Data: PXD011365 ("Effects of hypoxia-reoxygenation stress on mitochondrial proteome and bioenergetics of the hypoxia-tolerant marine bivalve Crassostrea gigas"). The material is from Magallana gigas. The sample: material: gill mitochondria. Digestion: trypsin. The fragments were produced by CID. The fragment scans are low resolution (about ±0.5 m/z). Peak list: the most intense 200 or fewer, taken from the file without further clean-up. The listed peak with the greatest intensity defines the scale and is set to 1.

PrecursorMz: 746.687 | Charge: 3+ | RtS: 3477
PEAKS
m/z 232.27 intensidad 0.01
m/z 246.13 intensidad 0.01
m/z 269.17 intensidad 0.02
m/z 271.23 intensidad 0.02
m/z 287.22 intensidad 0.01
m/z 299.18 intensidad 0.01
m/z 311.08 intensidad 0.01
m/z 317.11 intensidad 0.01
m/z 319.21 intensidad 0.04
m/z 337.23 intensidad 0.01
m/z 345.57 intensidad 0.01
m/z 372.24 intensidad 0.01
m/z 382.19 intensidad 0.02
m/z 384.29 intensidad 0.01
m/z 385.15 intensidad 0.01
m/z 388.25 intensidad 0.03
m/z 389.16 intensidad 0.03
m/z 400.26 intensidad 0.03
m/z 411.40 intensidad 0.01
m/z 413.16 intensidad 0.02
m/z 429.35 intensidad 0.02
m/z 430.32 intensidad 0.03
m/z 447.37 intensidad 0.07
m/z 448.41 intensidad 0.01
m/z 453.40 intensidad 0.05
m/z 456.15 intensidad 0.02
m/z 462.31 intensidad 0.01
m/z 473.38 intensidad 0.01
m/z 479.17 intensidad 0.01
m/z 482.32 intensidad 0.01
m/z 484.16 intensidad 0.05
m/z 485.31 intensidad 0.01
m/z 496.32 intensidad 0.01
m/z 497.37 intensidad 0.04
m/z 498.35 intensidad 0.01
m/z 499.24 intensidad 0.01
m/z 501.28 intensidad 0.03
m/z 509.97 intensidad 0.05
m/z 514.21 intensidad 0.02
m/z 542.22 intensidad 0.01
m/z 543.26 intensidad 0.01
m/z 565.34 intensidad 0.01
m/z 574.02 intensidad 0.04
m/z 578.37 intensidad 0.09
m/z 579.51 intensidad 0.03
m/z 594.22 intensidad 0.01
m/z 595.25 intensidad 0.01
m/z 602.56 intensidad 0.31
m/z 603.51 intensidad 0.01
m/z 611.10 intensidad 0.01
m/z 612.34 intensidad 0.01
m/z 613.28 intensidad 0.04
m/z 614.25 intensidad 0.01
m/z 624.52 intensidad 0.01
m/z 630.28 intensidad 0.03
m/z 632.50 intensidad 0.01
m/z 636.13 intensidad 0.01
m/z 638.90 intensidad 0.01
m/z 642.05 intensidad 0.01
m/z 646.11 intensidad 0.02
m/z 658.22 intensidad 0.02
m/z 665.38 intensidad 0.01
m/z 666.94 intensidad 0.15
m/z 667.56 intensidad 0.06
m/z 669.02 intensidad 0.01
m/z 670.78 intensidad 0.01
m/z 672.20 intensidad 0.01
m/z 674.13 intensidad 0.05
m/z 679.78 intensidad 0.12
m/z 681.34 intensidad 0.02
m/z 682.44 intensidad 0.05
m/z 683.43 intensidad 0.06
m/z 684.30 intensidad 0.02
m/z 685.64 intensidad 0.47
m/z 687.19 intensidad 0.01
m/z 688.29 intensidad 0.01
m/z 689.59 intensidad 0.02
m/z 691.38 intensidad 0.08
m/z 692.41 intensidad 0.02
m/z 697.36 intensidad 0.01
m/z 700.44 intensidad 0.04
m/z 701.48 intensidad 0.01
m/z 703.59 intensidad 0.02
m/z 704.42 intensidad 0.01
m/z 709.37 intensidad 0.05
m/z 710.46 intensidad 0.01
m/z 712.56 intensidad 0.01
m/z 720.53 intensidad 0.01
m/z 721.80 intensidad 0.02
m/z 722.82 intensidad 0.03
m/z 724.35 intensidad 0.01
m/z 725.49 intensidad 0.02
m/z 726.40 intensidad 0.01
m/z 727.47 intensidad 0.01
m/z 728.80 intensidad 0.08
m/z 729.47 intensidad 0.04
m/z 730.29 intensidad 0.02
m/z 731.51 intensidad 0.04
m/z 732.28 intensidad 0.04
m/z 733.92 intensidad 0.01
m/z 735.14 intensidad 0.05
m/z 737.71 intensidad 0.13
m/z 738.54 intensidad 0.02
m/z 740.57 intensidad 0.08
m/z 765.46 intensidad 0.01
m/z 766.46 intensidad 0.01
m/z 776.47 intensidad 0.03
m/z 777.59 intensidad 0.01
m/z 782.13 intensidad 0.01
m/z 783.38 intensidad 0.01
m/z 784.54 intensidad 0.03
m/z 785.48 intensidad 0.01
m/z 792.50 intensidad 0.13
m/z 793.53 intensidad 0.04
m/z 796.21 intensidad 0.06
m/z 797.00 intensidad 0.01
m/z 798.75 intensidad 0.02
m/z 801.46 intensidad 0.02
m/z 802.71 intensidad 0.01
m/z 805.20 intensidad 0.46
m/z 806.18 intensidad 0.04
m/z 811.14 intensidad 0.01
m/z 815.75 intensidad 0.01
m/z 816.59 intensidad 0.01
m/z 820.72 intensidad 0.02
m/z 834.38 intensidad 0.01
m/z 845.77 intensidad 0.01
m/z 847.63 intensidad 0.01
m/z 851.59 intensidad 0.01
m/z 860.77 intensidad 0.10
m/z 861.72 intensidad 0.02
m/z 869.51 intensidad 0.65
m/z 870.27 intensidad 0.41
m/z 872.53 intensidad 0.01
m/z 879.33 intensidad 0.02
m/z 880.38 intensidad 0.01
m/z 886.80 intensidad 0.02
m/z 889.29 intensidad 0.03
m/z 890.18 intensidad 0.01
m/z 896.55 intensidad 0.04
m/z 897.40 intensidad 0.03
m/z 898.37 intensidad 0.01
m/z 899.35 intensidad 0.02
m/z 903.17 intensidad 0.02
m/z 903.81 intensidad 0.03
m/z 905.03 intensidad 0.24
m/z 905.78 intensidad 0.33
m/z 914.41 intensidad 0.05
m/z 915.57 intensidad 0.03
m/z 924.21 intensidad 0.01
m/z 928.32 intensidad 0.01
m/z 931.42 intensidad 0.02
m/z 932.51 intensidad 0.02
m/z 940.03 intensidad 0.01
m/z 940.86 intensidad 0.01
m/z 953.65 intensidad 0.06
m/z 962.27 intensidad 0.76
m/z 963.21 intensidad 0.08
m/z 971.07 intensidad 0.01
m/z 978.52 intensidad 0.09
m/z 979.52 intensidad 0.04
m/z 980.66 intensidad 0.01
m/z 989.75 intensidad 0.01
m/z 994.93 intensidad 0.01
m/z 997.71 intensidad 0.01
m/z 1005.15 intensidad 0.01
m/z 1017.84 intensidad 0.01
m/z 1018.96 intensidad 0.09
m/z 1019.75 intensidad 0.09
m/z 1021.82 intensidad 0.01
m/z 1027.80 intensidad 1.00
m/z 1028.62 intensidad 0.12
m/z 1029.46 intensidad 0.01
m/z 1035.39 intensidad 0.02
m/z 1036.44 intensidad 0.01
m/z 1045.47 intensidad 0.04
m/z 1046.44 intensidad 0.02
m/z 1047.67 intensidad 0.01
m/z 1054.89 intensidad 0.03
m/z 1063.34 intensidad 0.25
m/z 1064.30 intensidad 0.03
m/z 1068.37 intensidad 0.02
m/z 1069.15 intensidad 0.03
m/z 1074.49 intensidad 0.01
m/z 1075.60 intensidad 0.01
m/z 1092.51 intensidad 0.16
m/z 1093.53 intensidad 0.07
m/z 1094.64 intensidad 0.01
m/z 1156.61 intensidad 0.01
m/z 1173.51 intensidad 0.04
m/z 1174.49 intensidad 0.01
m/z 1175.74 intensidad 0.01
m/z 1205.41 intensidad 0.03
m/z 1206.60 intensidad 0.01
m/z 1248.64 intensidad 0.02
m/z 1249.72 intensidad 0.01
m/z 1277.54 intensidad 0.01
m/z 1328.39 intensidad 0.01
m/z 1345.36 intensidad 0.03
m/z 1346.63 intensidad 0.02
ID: IAMNAEEFEGQLESARTEGR
P(correct): 99%
Mods: none
Share of listed intensity explained: 52%
Backbone bonds with an ion: 12 of 19
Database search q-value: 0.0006
Marked peaks:
| m/z | ion |
|---|---|
| 430.32 | b4 |
| 501.28 | b5 |
| 574.02 | y10 2+ |
| 602.56 | y11 2+ |
| 666.94 | y12 2+ |
| 685.64 | y18 3+ |
| 740.57 | y13 2+ |
| 776.47 | y7 |
| 777.59 | y7 iso1 |
| 805.20 | y14 2+ |
| 860.77 | y15-H2O 2+ |
| 869.51 | y15 2+ |
| 905.03 | y16 2+ |
| 905.78 | y8 |
| 962.27 | y17 2+ |
| 1027.80 | y18 2+ |
| 1063.34 | y19 2+ |
| 1092.51 | b10 |
| 1093.53 | b10 iso1 |